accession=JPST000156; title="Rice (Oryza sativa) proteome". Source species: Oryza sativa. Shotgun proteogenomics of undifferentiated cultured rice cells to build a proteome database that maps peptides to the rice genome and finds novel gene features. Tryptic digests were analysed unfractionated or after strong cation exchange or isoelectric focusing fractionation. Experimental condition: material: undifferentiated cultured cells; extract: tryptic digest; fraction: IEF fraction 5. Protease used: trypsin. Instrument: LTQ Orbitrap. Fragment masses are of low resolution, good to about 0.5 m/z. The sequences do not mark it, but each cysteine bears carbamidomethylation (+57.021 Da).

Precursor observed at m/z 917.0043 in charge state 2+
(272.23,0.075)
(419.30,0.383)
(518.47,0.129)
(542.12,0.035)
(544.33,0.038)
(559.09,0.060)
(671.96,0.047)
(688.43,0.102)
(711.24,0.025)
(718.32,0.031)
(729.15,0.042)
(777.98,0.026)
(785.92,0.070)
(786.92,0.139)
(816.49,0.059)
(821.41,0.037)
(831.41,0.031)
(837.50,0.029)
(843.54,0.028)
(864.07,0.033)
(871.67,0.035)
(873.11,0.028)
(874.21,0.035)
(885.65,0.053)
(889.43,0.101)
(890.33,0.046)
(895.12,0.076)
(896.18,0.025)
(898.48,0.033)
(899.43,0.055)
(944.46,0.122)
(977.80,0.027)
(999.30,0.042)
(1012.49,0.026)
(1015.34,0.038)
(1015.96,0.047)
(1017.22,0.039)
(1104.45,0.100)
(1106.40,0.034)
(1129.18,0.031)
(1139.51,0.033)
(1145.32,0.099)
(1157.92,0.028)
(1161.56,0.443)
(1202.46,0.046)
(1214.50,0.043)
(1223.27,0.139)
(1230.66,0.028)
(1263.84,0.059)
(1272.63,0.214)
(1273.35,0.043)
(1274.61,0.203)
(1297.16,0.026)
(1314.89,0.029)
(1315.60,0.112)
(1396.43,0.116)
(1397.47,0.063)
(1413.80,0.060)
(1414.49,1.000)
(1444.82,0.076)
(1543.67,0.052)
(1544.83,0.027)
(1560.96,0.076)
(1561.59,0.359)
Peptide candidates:
#1 FLQGLLGCGAQGLVFPR (confidence 99%)
Error: +9.5 ppm; Explained intensity: 66%; Backbone bonds with an ion: 13 of 16; Precursor neutral mass: 1831.994 Da; Order not fixed by the main ion series: G4-L5, G9-A10, P16-R17
Peak annotations: 272.23 [y2] | 419.30 [y3] | 518.47 [y4] | 688.43 [y6] | 816.49 [y7] | 944.46 [y9] | 1104.45 [y10] | 1161.56 [y11] | 1274.61 [y12] | 1444.82 [y14] | 786.92 [y15++] | 843.54 [y16++] | 559.09 [b5] | 889.43 [b8] | 1145.32 [b11] | 1202.46 [b12] | 1315.60 [b13] | 1414.49 [b14] | 1561.59 [b15] | 542.12 [b5-NH3] | 711.24 [b7-H2O] | 1543.67 [b15-H2O] | 890.33 [b8 13C]